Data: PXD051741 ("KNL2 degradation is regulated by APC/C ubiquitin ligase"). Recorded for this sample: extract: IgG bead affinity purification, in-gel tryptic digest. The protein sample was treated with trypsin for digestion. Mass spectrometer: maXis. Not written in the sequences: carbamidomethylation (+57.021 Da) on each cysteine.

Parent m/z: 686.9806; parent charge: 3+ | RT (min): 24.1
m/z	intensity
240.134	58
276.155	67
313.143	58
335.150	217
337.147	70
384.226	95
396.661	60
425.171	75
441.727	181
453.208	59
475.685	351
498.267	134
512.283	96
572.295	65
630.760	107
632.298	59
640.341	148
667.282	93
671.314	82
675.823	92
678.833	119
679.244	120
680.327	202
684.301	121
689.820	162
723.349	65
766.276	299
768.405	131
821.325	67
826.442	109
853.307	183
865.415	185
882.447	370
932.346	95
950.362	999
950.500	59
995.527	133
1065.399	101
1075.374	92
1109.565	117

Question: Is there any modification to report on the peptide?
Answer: Nope.

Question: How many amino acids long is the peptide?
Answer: Peptide length = 18 residues.

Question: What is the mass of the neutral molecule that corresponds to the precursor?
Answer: 2057.920 Da = 3 × (m/z − 1.00728).

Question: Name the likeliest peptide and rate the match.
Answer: VVGQQQQNINPSSNDDCR (99%)

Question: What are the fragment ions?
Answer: 950.36 y8, 882.45 b8, 475.69 y8++, 766.28 y6, 335.15 y2, 865.42 b8-NH3, 853.31 y7, 640.34 b6, 995.53 b9, 768.41 b7, 679.24 y5, 1109.57 b10, 512.28 b5, 384.23 b4, 932.35 y8-H2O